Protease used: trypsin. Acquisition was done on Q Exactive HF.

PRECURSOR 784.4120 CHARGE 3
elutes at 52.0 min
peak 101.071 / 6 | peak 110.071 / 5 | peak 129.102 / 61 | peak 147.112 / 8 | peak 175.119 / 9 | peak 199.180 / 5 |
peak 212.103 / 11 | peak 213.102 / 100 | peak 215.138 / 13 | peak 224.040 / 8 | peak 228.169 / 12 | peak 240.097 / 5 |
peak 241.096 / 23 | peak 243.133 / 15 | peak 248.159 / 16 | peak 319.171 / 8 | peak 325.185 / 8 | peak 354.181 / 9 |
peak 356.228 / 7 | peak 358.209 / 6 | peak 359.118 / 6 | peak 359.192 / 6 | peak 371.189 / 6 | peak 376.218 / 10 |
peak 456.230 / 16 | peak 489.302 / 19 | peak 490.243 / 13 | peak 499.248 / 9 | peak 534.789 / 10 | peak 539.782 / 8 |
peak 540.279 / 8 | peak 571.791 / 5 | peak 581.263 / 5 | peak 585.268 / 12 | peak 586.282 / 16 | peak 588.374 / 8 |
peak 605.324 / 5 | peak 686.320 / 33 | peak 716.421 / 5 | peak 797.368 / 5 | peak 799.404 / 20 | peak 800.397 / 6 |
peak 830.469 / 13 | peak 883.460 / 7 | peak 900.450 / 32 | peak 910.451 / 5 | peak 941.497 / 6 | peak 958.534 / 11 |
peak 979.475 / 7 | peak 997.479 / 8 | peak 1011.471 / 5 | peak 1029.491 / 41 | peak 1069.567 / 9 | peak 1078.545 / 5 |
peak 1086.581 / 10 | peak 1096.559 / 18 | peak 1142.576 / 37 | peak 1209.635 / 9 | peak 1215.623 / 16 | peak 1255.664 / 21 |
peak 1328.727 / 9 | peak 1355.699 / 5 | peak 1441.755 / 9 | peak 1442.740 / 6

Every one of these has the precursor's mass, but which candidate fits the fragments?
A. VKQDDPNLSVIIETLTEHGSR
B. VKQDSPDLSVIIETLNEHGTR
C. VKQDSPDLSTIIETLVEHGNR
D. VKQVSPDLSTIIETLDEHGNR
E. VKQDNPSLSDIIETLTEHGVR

A (VKQDDPNLSVIIETLTEHGSR).

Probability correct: 99%
Assigned peaks: 1029.491 [y9], 1142.576 [y10], 686.320 [y6], 900.450 [y8], 1255.664 [y11], 799.404 [y7], 1096.559 [b10], 456.230 [y4], 586.282 [b5], 243.133 [int IE], 490.243 [b9-H2O²⁺], 215.138 [int TL], 585.268 [y5], 228.169 [b2], 212.103 [int PN], 1209.635 [b11], 175.119 [y1], 1441.755 [y13], 499.248 [b9²⁺], 319.171 [y3], 325.185 [int PNL], 540.279 [b10-H2O²⁺ 13C], 997.479 [b9], 539.782 [b10-H2O²⁺], 883.460 [y16²⁺], 979.475 [b9-H2O], 356.228 [b3], 359.118 [int QDD], 101.071 [imm Q], 910.451 [b8], 110.071 [imm H], 1078.545 [b10-H2O], 797.368 [b7], 1011.471 [y9-H2O], 571.791 [y10²⁺], 605.324 [b11²⁺]